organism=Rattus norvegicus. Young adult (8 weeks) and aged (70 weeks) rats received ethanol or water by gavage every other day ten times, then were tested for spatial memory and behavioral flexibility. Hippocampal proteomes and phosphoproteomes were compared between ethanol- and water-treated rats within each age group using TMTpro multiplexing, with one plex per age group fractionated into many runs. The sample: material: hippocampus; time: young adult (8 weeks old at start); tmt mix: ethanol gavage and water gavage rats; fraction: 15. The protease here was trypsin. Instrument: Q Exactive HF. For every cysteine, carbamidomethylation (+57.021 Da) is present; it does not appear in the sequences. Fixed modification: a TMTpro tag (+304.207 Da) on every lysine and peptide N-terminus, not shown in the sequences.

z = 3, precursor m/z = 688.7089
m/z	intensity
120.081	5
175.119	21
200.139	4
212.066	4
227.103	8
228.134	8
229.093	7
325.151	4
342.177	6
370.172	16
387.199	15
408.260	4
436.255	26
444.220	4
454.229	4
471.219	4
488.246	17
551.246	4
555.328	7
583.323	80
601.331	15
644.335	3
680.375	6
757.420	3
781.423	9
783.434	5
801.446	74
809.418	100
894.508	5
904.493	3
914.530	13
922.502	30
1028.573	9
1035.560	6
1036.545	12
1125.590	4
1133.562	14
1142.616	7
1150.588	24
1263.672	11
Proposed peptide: MFPELNNLLSITPDR, probability 99%
Modifications: only the fixed ones | Formula: C86[13C]7H151N21[15N]2O27S | Intensity explained: 95% | Bond coverage: 12 of 14 | Protein's organism: Rattus norvegicus | Order taken from the database: L9-S10, P13-D14
Fragment annotation:
175.12  y1+
387.20  y3+
488.25  y4+
601.33  y5+
801.45  y7+
914.53  y8+
1028.57  y9+
1142.62  y10+
436.26  b1+
583.32  b2+
680.38  b3+
809.42  b4+
922.50  b5+
1036.55  b6+
1150.59  b7+
1263.67  b8+
370.17  y3-NH3+
471.22  y4-NH3+
783.43  y7-H2O+
1125.59  y10-NH3+
904.49  b5-H2O+
1133.56  b7-NH3+
408.26  a1+
555.33  a2+
781.42  a4+
894.51  a5+
200.14  int(LN-CO)
227.10  int(PE)
228.13  int(LN)
229.09  int(NN)
342.18  int(LNN)
454.23  int(PELN)
120.08  Imm-F